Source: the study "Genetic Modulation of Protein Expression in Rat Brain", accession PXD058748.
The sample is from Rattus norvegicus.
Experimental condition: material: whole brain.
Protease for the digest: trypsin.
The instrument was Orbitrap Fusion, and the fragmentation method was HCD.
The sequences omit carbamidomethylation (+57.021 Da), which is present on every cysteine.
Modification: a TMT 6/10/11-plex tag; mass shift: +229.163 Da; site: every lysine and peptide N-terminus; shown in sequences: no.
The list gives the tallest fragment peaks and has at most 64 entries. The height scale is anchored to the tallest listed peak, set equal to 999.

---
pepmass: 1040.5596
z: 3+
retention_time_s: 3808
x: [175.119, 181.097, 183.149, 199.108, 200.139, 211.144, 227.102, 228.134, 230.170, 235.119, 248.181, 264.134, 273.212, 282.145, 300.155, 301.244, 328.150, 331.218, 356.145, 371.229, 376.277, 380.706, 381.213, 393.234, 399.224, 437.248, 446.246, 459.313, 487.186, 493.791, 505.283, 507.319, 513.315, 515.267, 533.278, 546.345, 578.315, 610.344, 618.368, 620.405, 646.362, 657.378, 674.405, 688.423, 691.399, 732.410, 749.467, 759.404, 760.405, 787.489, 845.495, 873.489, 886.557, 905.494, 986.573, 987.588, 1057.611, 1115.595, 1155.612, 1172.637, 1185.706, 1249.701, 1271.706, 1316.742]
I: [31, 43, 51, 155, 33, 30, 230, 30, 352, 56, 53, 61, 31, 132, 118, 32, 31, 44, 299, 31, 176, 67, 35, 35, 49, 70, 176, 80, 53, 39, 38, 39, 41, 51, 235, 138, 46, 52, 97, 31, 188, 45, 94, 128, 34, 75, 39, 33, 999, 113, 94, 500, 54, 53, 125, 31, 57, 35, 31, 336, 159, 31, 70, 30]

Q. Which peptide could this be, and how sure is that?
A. TDSINILADVLPEEMPTTVLQSM[+15.9949]K (98%)

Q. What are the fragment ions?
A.
| m/z | ion |
|---|---|
| 181.097 | int PT-H2O |
| 183.149 | int LP-CO |
| 199.108 | int PT |
| 200.139 | int IN-CO |
| 211.144 | int LP |
| 227.102 | int PE |
| 228.134 | int IN |
| 230.170 | whole tag |
| 300.155 | int LAD |
| 331.218 | b1 |
| 356.145 | int PEE |
| 376.277 | y1 |
| 399.224 | int LADV |
| 446.246 | b2 |
| 459.313 | y2-CH4SO |
| 487.186 | int PEEM |
| 505.283 | a3 |
| 515.267 | b3-H2O |
| 533.278 | b3 |
| 546.345 | y3-CH4SO |
| 610.344 | y3 |
| 618.368 | a4 |
| 646.362 | b4 |
| 674.405 | y4-CH4SO |
| 732.410 | a5 |
| 760.405 | b5 |
| 787.489 | y5-CH4SO |
| 845.495 | a6 |
| 873.489 | b6 |
| 886.557 | y6-CH4SO |
| 986.573 | b7 |
| 1057.611 | b8 |
| 1155.612 | b9-NH3 |
| 1172.637 | b9 |
| 1185.706 | y9-CH4SO |
| 1249.701 | y9 |
| 1271.706 | b10 |
| 1316.742 | y10-CH4SO |

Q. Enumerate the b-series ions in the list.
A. b1, b2, b3, b4, b5, b6, b7, b8, b9 and b10.